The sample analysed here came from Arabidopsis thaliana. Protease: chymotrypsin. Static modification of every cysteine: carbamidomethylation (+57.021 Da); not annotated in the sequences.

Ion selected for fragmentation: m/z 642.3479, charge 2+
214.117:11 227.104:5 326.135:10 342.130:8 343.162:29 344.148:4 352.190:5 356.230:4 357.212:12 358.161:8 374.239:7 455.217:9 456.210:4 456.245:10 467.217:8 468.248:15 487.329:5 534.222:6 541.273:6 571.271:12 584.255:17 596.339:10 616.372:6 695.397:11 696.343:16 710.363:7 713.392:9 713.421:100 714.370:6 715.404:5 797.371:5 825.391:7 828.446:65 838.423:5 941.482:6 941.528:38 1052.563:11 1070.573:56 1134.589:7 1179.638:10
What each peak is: y3 +QKV (374.239) | y4 +I (487.329) | y5 +E (616.372) | y6 +P (713.421) | y6^2 (357.212) | y7 +D (828.446) | y8 +I (941.528) | y9 +E (1070.573) | b2 +NV (214.117) | b3 +E (343.162) | b4 +I (456.245) | b5 +D (571.271) | b7 +PE (797.371) | y3-H2O (356.230) | y6-H2O (695.397) | y9-H2O (1052.563) | b3-NH3 (326.135) | PE internal (227.104) | DPE internal (342.130) | EID internal (358.161) | EIDP internal (455.217) | PEIQ internal (468.248) | PEIQK internal (596.339)
Proposed peptide: NVEIDPEIQKV
Confidence in the match: confident, 98%
Mass error: +3.4 ppm | Backbone bonds with an ion: 7 of 10 | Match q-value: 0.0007 | Protein's organism: Homo sapiens | Termini: one end was not made by the enzyme | Order not fixed by the main ion series: N1-V2, Q9-V11